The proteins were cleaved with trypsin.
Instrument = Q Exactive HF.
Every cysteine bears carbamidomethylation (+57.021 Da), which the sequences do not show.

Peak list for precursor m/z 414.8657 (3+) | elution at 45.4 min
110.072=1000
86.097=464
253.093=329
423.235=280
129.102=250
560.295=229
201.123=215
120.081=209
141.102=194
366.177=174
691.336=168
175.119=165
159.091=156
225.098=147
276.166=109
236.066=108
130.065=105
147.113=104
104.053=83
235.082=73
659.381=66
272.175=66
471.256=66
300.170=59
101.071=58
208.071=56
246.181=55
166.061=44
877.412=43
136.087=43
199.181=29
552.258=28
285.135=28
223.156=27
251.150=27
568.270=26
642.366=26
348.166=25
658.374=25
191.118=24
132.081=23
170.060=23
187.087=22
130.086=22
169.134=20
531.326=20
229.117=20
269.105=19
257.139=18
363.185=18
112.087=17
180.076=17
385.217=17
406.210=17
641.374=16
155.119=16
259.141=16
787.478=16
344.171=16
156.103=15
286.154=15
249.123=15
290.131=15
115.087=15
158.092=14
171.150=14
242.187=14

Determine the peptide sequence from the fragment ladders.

Precursor: m/z 414.8657; charge: 3+; neutral mass: 1241.575 Da.

Beginning at water plus a proton (19.018), read the y ions from the C-terminus:
y1 175.119: +156.101 = R
y2 276.166: +101.047 = T
y3 423.235: +147.069 = F
y4 560.295: +137.060 = H
y5 691.336: +131.041 = M
y6 877.412: +186.076 = W
Taking the last y ion from MH+ leaves 365.17 = an open gap

From the N-terminus, the b series, with one proton (1.007) as its origin:
b2 253.093: +252.086 = a gap (could be D + H, in either order)
b3 366.177: +113.084 = L/I
b4 552.258: +186.081 = W

These singly charged ions give only part of the sequence: [gap 252.086]LWMHFTR. I and L are not distinguished.

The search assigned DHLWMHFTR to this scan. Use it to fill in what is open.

252.086 Da is DH, whose residues add up to 252.086.
The peptide's calculated mass is 1241.576 Da.

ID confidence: 99%
Ion assignments: 86.10 (immonium L/I) | 104.05 (immonium M) | 110.07 (immonium H) | 112.09 (immonium R-NH3) | 120.08 (immonium F) | 158.09 (y1-NH3) | 159.09 (immonium W) | 175.12 (y1) | 223.16 (HL-CO internal) | 225.10 (a2) | 235.08 (b2-H2O) | 249.12 (FT internal) | 251.15 (HL internal) | 253.09 (b2) | 257.14 (HF-CO internal) | 259.14 (y2-NH3) | 269.11 (MH internal) | 272.18 (LW-CO internal) | 276.17 (y2) | 285.14 (HF internal) | 300.17 (LW internal) | 348.17 (b3-H2O) | 366.18 (b3) | 406.21 (y3-NH3) | 423.24 (y3) | 552.26 (b4) | 560.30 (y4) | 568.27 (HLWM internal) | 691.34 (y5) | 877.41 (y6)